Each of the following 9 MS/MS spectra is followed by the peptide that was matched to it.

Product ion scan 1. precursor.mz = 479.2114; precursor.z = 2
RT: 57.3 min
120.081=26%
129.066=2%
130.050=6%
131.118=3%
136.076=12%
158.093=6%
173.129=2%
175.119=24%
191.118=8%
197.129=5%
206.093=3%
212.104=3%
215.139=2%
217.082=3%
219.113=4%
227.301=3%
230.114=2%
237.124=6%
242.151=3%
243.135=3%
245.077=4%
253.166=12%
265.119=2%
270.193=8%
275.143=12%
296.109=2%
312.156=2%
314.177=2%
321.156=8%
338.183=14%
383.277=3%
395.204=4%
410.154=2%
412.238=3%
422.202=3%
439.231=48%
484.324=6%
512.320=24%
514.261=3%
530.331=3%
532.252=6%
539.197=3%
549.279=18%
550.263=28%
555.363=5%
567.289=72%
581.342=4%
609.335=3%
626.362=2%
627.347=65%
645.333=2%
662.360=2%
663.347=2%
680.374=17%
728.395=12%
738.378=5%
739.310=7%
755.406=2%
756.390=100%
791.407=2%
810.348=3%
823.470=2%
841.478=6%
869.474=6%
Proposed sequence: FASIENC[Methylthio]K
Certainty: probable
Formula: C40H64N10O13S2 | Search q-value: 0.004
Peak assignments: imm. F (120.08), a2 (191.12), y6 (739.31), b2 (219.11), y7 (810.35), y4 (539.20), y3 (410.15), y2 (296.11)

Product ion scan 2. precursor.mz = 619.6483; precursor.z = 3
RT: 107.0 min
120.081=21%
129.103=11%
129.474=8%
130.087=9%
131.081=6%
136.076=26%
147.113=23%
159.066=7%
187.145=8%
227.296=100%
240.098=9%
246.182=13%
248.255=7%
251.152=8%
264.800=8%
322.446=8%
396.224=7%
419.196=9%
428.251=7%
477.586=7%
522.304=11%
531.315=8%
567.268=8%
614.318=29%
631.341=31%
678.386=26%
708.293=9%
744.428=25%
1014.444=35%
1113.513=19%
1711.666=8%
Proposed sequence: GTLLHLC[Methylthio]DDVIQQEVK
Certainty: probable
Formula: C79H133N21O26S2 | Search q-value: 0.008
Peak assignments: b9 (1014.44), y5 (631.34), y5-17 (614.32), y6 (744.43), y1 (147.11), b10 (1113.51), y2 (246.18), b5 (522.30), y1-18 (129.10), y1-17 (130.09), a2 (131.08)

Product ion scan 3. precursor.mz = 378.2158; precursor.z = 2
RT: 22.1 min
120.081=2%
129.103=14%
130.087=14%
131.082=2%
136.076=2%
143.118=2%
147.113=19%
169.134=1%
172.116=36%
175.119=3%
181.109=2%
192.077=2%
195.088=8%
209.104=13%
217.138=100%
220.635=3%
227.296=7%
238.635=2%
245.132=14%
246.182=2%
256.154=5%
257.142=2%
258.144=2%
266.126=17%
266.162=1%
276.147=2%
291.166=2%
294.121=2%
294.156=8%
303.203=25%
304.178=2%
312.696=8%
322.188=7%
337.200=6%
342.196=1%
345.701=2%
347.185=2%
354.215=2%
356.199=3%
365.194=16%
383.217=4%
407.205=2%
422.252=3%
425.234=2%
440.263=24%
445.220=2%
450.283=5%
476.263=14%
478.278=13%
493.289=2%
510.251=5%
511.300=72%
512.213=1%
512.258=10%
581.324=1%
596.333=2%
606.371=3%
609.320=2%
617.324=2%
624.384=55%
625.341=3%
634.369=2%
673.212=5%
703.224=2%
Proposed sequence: MLAHGVK
Certainty: secure
Formula: C33H58N10O8S | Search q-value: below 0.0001
Peak assignments: a2 (217.14), y5 (511.30), y6 (624.38), y3 (303.20), y4 (440.26), y1 (147.11), internal-AHG (266.13), internal-AHGV (365.19), y1-18 (129.10), y1-17 (130.09), b2 (245.13), internal-AH (209.10), internal-HGV (294.16), internal-HG (195.09), y6(2+) (312.70), internal-LAH (322.19), b5 (510.25), y5(2+) (256.15), y4(2+) (220.64), y4-18 (422.25), internal-AH-28 (181.11), y2 (246.18), b6 (609.32), a6 (581.32)

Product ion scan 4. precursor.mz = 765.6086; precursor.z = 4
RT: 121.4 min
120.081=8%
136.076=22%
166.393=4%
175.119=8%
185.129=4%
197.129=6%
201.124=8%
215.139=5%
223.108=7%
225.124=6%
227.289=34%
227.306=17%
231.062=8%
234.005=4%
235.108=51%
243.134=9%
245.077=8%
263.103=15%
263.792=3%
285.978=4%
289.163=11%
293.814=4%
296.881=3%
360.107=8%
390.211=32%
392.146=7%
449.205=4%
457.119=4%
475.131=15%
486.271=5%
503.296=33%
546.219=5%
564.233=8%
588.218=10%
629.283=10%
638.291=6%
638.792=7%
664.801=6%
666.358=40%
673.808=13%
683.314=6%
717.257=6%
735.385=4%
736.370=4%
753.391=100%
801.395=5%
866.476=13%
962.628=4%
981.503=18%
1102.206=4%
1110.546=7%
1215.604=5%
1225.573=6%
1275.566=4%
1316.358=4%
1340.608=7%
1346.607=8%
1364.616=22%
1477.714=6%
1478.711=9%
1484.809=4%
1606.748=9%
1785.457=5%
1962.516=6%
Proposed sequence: DFETAIQHYSTAIEIDDEDISYLTNR
Certainty: secure
Formula: C133H199N33O50 | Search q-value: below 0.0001
Peak assignments: y6 (753.39), a2 (235.11), y5 (666.36), y4 (503.30), y3 (390.21), b12 (1364.62), imm. Y (136.08), y8 (981.50), internal-DDED (475.13), b2 (263.10), y7 (866.48), b12-18(2+) (673.81), y2 (289.16), internal-IE (243.13), b14 (1606.75), b12-18 (1346.61), internal-DD (231.06), internal-DE (245.08), internal-DDE (360.11), internal-IS (201.12), y1 (175.12), b5 (564.23), imm. F (120.08), y11 (1340.61), y9 (1110.55), b3 (392.15), b11-18(2+) 13C (638.79), internal-LT-18 (197.13), internal-IE-18 (225.12), b11-18(2+) (638.29), y10 (1225.57), internal-LT (215.14), b5-18 (546.22), y4-17 (486.27), internal-FETA (449.21), y6-17 (736.37), b11-18 (1275.57), y6-18 (735.39), internal-AI (185.13)

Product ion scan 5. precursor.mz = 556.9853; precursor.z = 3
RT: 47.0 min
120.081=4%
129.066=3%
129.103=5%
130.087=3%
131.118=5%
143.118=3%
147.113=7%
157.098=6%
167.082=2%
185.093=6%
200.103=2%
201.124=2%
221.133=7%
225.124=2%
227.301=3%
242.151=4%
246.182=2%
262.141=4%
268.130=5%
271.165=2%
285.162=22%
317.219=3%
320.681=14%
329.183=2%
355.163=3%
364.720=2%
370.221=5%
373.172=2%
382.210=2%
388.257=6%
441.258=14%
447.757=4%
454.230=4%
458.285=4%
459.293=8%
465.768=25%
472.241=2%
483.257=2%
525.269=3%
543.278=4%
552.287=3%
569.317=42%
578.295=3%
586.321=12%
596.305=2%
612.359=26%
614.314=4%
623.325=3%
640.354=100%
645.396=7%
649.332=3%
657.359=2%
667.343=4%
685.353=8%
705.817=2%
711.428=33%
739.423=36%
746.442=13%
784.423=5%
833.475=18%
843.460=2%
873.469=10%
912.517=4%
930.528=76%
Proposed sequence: RNVAQAVPSTSVAAAVK
Certainty: secure
Formula: C71H125N23O23 | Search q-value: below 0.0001
Peak assignments: b6 (640.35), y10 (930.53), b5 (569.32), b7 (739.42), a7 (711.43), a6 (612.36), y10(2+) (465.77), b5(2+) (285.16), y9 (833.48), b4 (441.26), b6(2+) (320.68), y8 (746.44), y5 (459.29), y7 (645.40), y1 (147.11), b4(2+) (221.13), internal-PS-28 (157.10), internal-PS (185.09), y4 (388.26), y1-18 (129.10), b3 (370.22), y10-18 (912.52), internal-VAA (242.15), internal-PSTSVA (543.28), y1-17 (130.09), y3 (317.22), b6-17 (623.33), b5-17 (552.29), y2 (246.18), internal-PSTS (373.17), internal-PSTSV (472.24), internal-PS-18 (167.08), y8-18(2+) (364.72), internal-SVAA (329.18), internal-AQ (200.10)

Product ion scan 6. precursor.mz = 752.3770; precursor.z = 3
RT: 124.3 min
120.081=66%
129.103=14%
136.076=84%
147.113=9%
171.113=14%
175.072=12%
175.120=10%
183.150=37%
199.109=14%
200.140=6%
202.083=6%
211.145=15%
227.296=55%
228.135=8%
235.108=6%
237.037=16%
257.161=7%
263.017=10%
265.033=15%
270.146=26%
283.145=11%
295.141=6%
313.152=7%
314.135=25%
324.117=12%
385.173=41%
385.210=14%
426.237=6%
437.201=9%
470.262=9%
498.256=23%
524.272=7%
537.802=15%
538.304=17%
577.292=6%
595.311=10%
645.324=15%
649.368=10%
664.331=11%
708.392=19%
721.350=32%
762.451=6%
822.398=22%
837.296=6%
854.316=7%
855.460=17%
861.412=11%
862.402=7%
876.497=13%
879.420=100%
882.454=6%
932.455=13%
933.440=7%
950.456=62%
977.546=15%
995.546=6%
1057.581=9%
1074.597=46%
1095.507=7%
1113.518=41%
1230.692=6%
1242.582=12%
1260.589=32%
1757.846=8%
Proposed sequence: SSLPIPTDAIFYAGTGNLLC[Methylthio]R
Certainty: secure
Formula: C100H159N25O30S2 | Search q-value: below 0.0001
Peak assignments: y8 (879.42), imm. Y (136.08), imm. F (120.08), y9 (950.46), internal-PTDA (385.17), y10 (1113.52), internal-LP-28 (183.15), y11 (1260.59), y6 (721.35), b3-18 (270.15), internal-PTD (314.14), internal-PTDAI (498.26), y7 (822.40), internal-PTDAIF (645.32), internal-LP (211.15), internal-PT-28 (171.11), b4 (385.21), internal-PT (199.11), y9-18 (932.46), y11-18 (1242.58), y2 (324.12), b2 (175.07), y8-18 (861.41), y5 (664.33), y1 (175.12), internal-PIPTDA (595.31), y3 (437.20), internal-NL (228.14), y16 (1757.85), y10-18 (1095.51), internal-PIPTD (524.27), internal-NL-28 (200.14), b10 (995.55), internal-YA (235.11), b9 (882.45)

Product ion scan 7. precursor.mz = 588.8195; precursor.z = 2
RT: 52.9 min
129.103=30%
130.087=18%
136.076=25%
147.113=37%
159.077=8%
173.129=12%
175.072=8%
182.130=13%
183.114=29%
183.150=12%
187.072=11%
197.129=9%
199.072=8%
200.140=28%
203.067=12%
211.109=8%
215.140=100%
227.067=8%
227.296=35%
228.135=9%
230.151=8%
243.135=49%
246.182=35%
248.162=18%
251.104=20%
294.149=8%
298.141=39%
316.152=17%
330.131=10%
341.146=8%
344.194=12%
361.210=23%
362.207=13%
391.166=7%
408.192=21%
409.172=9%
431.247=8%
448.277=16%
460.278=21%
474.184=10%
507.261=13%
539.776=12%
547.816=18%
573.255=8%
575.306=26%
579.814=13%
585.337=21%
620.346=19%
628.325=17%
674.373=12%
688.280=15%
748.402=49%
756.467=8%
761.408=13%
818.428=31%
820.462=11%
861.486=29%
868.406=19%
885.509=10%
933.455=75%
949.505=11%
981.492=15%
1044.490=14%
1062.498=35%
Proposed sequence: QVESILVNM[Oxidation]K
Certainty: secure
Formula: C50H89N13O17S | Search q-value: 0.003
Peak assignments: y1 (147.11), y1-18 (129.10), a2 (200.14), y3 (408.19), y5 (620.35), y1-17 (130.09), y4 (507.26), prec-18(2+) (579.81), y3-64 (344.19), y7 (820.46), y8 (949.51), y8-64 (885.51), b2 (228.14), b2-17 (211.11), y2 (294.15), y2-64 (230.15), y7-64 (756.47), y3-17 (391.17)

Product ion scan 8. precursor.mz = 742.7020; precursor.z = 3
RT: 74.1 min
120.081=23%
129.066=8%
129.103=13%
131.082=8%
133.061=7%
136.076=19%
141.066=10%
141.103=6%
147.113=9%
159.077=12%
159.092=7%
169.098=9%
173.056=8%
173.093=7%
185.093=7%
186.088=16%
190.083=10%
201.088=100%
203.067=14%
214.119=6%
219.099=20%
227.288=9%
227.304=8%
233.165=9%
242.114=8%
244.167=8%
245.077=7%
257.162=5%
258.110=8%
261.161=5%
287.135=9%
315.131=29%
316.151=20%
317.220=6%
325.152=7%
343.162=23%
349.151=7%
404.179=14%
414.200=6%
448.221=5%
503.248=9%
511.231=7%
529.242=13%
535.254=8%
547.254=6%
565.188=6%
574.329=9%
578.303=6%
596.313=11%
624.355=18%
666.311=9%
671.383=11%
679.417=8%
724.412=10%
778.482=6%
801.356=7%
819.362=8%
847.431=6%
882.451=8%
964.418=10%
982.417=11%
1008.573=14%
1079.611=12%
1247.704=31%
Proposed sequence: SDLFADESNPAATEVAYKAVK
Certainty: secure
Formula: C98H152N24O35 | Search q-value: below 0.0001
Peak assignments: y12 (1247.70), imm. F (120.08), b3 (316.15), imm. Y (136.08), y12(2+) (624.36), b2 (203.07), y9 (1008.57), y1-18 (129.10), y10 (1079.61), y1 (147.11), y17(2+) (882.45), y6 (679.42), y7 (778.48), y3 (317.22)

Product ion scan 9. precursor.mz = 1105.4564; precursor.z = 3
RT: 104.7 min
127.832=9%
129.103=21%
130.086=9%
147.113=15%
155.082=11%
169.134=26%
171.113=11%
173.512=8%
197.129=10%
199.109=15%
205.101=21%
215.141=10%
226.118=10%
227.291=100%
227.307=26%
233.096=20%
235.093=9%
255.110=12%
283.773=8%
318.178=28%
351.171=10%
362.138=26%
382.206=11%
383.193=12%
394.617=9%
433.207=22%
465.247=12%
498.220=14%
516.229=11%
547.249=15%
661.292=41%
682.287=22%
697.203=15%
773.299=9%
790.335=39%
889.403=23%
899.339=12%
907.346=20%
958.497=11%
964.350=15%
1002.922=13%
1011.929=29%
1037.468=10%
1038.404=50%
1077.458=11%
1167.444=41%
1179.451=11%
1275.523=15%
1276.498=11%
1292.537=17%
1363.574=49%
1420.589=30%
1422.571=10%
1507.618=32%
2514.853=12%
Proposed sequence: TMEAC[Methylthio]DPLGNTLPTSTESGPVEC[Methylthio]VENNDGNK
Certainty: secure
Formula: C131H212N36O54S5 | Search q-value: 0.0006
Peak assignments: y9 (1038.40), y12 (1363.57), y10 (1167.44), y6 (661.29), y7 (790.34), y14 (1507.62), y13 (1420.59), y19(2+) (1011.93), y3 (318.18), internal-PV-28 (169.13), b3 (362.14), y8 (889.40), y4 (433.21), y12(2+) (682.29), y1-18 (129.10), a2 (205.10), b2 (233.10), b8 (907.35), b12 (1292.54), b6 (697.20), y5 (547.25), internal-PT (199.11), y1 (147.11), b12-17 (1275.52), b9 (964.35), y19-18(2+) (1002.92), internal-DPLG (383.19), internal-GP (155.08), internal-PTSTE (516.23), internal-LG (171.11), b11 (1179.45), internal-TL (215.14), internal-PV (197.13), y1-17 (130.09)

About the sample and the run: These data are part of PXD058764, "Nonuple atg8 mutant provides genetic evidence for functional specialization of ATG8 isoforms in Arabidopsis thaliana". The biological source of the sample is Arabidopsis thaliana. The study tests whether the nine ATG8 isoforms of Arabidopsis thaliana have specialised functions, using a nonuple atg8 mutant complemented with single isoforms. Proximity labelling proteomics (TurboID fused to ATG8A or ATG8H, with TurboID alone as control) in seedlings under nitrogen starvation or control medium identifies isoform-specific interactors. Recorded for this sample: strain: Col-0; material: seedlings, 7-day-old; extract: streptavidin pull-down of biotinylated proteins, on-bead trypsin digest. Proteolytic enzyme: trypsin. Precursors were fragmented using HCD; instrument: Orbitrap Exploris 480.